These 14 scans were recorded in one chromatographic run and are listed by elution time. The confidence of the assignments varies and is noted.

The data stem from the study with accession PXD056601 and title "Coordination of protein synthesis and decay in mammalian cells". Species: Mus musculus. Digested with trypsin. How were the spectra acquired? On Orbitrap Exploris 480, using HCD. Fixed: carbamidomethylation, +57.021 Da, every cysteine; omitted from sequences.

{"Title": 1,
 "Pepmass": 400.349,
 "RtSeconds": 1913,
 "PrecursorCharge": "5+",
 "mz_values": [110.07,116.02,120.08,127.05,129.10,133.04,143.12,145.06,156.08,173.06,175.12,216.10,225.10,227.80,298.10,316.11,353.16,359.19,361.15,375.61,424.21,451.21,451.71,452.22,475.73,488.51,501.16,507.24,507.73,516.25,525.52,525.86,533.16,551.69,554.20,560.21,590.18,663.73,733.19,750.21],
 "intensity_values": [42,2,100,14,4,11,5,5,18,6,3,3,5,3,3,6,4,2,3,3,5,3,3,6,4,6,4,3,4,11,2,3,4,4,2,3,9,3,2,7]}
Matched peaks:
m/z 110.07: imm H
m/z 120.08: imm F
m/z 133.04: imm C(cam)
m/z 145.06: int GD-28
m/z 156.08: y1
m/z 173.06: int GD
m/z 216.10: int SQ
m/z 225.10: int HS
m/z 298.10: y2-18
m/z 316.11: y2
m/z 353.16: int SQH
m/z 375.61: y6(2+)
m/z 488.51: y13(3+)
m/z 501.16: y9(2+)
m/z 533.16: y4
m/z 551.69: y10(2+)
m/z 560.21: y15(3+)
m/z 590.18: y5
m/z 663.73: y12(2+)
m/z 750.21: y6
Peptide candidates:
* FGDSQHSHTGGHCGGCCH (near certain)
PTMs: only the fixed ones; Matched intensity: 74%; Species: Mus musculus

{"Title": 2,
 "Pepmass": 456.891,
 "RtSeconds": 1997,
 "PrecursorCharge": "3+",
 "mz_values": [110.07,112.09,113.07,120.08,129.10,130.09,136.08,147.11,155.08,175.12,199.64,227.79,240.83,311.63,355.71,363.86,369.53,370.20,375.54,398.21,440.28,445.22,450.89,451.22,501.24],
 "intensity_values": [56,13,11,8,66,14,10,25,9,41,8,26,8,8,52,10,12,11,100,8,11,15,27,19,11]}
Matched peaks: none
Peptide candidates: no reliable match

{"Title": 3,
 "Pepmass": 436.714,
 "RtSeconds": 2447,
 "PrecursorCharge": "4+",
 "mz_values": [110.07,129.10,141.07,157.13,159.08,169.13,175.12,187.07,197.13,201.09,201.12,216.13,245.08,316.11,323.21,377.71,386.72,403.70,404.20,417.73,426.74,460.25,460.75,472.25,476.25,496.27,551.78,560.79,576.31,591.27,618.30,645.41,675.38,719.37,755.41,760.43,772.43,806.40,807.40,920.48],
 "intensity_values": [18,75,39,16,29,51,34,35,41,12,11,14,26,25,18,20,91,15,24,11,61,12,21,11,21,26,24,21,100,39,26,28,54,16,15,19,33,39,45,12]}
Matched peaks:
m/z 110.07: imm H
m/z 129.10: y1-18
m/z 417.73: y8-18(2+)
m/z 426.74: y8(2+)
m/z 755.41: y7
Peptide candidates:
* ETCTDTALPGKGQTHK (toss-up)

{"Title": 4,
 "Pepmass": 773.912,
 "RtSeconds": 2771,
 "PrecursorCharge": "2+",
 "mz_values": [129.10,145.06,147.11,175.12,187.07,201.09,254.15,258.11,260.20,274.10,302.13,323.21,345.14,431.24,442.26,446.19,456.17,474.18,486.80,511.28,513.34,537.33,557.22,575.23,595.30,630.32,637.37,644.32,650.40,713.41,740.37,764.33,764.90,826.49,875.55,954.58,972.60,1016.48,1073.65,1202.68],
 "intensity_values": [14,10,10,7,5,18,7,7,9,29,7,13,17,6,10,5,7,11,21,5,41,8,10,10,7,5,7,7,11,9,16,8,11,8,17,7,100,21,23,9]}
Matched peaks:
m/z 129.10: y1-18
m/z 145.06: b2
m/z 147.11: y1
m/z 187.07: int GE
m/z 201.09: int EA
m/z 254.15: int PGV
m/z 258.11: int GEA
m/z 260.20: y2
m/z 274.10: b3
m/z 302.13: int AET
m/z 323.21: int PPK
m/z 345.14: b4
m/z 446.19: a5
m/z 456.17: b5-18
m/z 474.18: b5
m/z 486.80: y9(2+)
m/z 513.34: y5
m/z 537.33: y10(2+)
m/z 557.22: b6-18
m/z 575.23: b6
m/z 637.37: y12(2+)
m/z 644.32: b13(2+)
m/z 650.40: y6
m/z 764.90: precursor-18(2+)
m/z 875.55: y8
m/z 972.60: y9
m/z 1016.48: b10-18
m/z 1073.65: y10
m/z 1202.68: y11
Peptide candidates:
* SGEAETPPKHPGVLK (near certain)
PTMs: none; Matched intensity: 84%; Species: Mus musculus

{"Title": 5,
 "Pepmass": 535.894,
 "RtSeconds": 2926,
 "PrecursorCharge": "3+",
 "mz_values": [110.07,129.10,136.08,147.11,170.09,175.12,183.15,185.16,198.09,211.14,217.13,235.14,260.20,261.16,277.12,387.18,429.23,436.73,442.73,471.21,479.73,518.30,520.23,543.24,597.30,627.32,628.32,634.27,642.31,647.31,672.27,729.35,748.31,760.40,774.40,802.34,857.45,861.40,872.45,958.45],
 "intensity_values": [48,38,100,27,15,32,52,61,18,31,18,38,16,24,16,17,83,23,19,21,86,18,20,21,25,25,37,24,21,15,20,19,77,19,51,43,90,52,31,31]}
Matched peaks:
m/z 110.07: imm H
m/z 136.08: imm Y
m/z 175.12: y1
m/z 235.14: a2
m/z 543.24: y4
m/z 642.31: y5
m/z 672.27: y11(2+)
m/z 802.34: y6
Peptide candidates:
* VYTMDGHCVACHR (very likely)
PTMs: only the fixed ones; Matched intensity: 23%; Species: Mus musculus
Probable second peptide in the scan: IPLNNGAGCR [z=2] - b2 211.14, y5 520.23, y6 634.27, y7 748.31, y8 861.40, y9 958.45

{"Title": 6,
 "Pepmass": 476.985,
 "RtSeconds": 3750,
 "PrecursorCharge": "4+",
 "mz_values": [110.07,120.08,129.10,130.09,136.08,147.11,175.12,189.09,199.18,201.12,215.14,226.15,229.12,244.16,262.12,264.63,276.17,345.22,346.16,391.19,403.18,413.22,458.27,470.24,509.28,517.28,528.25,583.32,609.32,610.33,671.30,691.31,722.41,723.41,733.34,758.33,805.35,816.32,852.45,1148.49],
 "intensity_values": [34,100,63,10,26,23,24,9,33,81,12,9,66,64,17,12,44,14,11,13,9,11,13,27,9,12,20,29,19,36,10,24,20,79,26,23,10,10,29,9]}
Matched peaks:
m/z 110.07: imm H
m/z 120.08: imm F
m/z 129.10: y1-18
m/z 130.09: y1-17
m/z 147.11: y1
m/z 199.18: a2
m/z 413.22: y3
m/z 671.30: y5
m/z 758.33: y6
m/z 1148.49: y9
Peptide candidates:
* LLTSDKVENFSEEHEK (very likely)
PTMs: none; Matched intensity: 29%; Species: Mus musculus

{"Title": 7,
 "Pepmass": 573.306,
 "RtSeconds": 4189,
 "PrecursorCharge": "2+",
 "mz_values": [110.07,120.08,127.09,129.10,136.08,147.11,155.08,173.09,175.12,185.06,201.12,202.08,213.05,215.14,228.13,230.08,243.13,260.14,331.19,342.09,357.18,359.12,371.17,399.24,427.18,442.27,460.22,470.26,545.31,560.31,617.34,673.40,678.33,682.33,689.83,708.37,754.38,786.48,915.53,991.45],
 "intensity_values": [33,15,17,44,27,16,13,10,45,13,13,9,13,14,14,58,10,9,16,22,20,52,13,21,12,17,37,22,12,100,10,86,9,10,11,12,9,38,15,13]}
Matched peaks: none
Peptide candidates: unassigned

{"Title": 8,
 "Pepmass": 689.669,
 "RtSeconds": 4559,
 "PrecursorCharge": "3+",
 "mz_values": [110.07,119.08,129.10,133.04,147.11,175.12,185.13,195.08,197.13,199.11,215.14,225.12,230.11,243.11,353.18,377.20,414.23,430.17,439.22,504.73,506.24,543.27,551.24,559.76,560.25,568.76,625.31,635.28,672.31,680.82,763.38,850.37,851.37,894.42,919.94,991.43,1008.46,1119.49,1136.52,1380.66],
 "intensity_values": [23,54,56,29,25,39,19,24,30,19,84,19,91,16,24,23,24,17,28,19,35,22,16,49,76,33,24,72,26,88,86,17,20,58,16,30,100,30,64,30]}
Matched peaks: none
Peptide candidates: not identified

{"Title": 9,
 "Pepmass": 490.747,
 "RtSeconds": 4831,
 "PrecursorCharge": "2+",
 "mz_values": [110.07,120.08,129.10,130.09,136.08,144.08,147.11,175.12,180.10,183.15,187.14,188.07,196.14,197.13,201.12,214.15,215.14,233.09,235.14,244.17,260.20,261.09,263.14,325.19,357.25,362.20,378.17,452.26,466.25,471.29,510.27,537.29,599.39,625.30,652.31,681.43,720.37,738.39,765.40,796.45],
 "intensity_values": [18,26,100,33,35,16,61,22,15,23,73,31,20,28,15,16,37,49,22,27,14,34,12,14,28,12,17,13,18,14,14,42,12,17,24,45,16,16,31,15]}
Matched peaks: none
Peptide candidates: unknown

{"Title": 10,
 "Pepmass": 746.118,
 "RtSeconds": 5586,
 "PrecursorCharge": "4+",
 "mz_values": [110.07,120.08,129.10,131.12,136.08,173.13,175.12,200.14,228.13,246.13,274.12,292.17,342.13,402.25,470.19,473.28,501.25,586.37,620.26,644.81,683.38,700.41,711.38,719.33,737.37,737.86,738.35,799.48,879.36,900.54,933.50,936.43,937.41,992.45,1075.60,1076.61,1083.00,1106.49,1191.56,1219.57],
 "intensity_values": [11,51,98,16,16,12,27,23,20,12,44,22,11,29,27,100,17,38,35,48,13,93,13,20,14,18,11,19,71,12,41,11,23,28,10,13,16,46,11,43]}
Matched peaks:
m/z 110.07: imm H
m/z 120.08: imm F
m/z 136.08: imm Y
m/z 175.12: y1
m/z 292.17: b2
m/z 342.13: int PDE
m/z 402.25: y3
m/z 470.19: int PDEQ
m/z 473.28: y4
m/z 586.37: y5
m/z 683.38: y6-17
m/z 700.41: y6
m/z 799.48: y7
m/z 1083.00: b19-18(2+)
Peptide candidates:
* YKPDEQPSLMPHHDASTFTVNIALNR (very likely)
PTMs: none; Matched intensity: 40%; Species: Mus musculus
Probable second peptide in the scan: LCLNICVGESGDR [z=2] - b2 274.12, b4 501.25, y6 620.26, y7 719.33, y8 879.36, y9 992.45, y10 1106.49, y11 1219.57

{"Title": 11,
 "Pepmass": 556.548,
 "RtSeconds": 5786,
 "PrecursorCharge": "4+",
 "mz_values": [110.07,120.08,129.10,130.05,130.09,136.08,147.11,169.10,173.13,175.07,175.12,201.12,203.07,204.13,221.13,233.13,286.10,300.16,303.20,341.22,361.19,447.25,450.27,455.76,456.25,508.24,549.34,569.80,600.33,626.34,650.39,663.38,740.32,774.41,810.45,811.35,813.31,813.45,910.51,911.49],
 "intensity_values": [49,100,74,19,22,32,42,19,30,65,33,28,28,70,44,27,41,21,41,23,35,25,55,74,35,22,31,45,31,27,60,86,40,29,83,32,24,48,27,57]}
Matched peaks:
m/z 110.07: imm H
m/z 175.12: y1
m/z 569.80: y10(2+)
m/z 626.34: y11(2+)
m/z 774.41: y6
Peptide candidates:
* NKVTTADELLGGLHEQLTQR (very likely)
PTMs: none; Matched intensity: 11%; Species: Mus musculus
Probable second peptide in the scan: DSTFNVFVGK [z=2] - y1 147.11, b2 203.07, y2 204.13, y3 303.20, y4 450.27, y5 549.34, y6 663.38, y7 810.45

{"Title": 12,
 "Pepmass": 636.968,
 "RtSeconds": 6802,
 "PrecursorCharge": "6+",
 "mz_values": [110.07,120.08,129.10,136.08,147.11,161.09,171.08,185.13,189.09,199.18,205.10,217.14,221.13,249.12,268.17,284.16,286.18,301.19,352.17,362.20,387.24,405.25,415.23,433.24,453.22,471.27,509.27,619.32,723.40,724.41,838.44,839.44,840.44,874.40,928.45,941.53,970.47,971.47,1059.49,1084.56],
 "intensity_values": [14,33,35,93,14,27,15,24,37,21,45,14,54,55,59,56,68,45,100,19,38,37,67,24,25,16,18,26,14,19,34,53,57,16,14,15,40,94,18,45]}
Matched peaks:
m/z 110.07: imm H
m/z 120.08: imm F
m/z 129.10: y1-18
m/z 136.08: imm Y
m/z 147.11: y1
m/z 284.16: y3-17
m/z 301.19: y3
m/z 874.40: y15(2+)
Peptide candidates:
* GHETYSYYGPLNLLTFNVGYHNEHHDFPNVPGK (toss-up)

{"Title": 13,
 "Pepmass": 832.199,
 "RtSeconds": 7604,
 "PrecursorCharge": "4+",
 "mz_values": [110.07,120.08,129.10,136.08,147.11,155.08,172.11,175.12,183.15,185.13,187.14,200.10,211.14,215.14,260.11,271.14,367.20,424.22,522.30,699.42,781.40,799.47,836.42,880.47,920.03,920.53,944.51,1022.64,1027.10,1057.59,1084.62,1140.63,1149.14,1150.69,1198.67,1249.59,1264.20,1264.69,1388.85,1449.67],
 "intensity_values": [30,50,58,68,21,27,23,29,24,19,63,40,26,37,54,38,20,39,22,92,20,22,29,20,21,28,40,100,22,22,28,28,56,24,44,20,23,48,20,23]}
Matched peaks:
m/z 110.07: imm H
m/z 172.11: a2
m/z 175.12: y1
m/z 183.15: int PL-28
m/z 185.13: int AL
m/z 187.14: int TL-28
m/z 200.10: b2
m/z 211.14: int PL
m/z 215.14: int TL
m/z 260.11: int MQ
m/z 271.14: b3
m/z 367.20: b4-17
m/z 424.22: b5-17
m/z 522.30: b6-18
m/z 699.42: y6
m/z 781.40: b8-18
m/z 920.03: y16(2+)
m/z 920.53: y16(2+) iso1
m/z 1022.64: y9
m/z 1027.10: y18(2+)
m/z 1084.62: y19(2+)
m/z 1140.63: y20-17(2+)
m/z 1149.14: y20(2+)
m/z 1198.67: y21(2+)
m/z 1264.20: y22(2+)
m/z 1264.69: y22(2+) iso1
m/z 1388.85: y12
Peptide candidates:
* QAALGVMQMVEDTLIEHAHTKPLLPSQLVR (very likely)
PTMs: none; Matched intensity: 70%; Species: Mus musculus

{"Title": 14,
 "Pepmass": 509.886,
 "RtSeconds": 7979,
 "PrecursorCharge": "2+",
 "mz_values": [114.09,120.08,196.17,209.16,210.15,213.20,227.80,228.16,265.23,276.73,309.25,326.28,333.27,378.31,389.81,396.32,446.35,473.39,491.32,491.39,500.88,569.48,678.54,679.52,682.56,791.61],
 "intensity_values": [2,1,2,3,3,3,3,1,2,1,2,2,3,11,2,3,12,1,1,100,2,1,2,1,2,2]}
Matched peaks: none
Peptide candidates: unidentified